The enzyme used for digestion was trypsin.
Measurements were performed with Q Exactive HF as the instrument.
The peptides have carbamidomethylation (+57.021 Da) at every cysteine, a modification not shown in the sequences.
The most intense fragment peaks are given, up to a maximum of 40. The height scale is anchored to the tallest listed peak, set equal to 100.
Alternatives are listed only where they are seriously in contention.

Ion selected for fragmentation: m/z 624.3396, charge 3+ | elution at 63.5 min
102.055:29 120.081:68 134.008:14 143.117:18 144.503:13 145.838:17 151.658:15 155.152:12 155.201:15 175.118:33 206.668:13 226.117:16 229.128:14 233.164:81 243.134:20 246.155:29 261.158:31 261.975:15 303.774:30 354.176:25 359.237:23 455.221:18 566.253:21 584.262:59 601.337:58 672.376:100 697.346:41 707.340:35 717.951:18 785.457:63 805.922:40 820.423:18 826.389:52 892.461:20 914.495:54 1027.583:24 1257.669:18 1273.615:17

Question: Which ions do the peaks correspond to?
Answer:
y1 175.12
y2 246.16
y3 359.24
y5 601.34
y6 672.38
y7 785.46
y8 914.50
y9 1027.58
y11 1257.67
y16^2 805.92
b2 261.16
y2-NH3 229.13
a2 233.16
internal-PGA 226.12
internal-EI 243.13
internal-PGAGA 354.18
internal-PGAGAT 455.22
imm. E 102.06
imm. F 120.08

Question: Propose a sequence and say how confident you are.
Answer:
1. FLPGAGATEIELANQIAR (99%)

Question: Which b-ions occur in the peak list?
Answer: b2.

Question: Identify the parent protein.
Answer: T-complex protein 1 subunit theta (LOC116290694, A0A6P8HB09, Actinia tenebrosa), residues 407 to 424.

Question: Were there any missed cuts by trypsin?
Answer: No, none.

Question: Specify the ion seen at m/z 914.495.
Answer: m/z: 914.495 | Ion: y8 | Description: the last 8 residues (ELANQIAR), charge 1+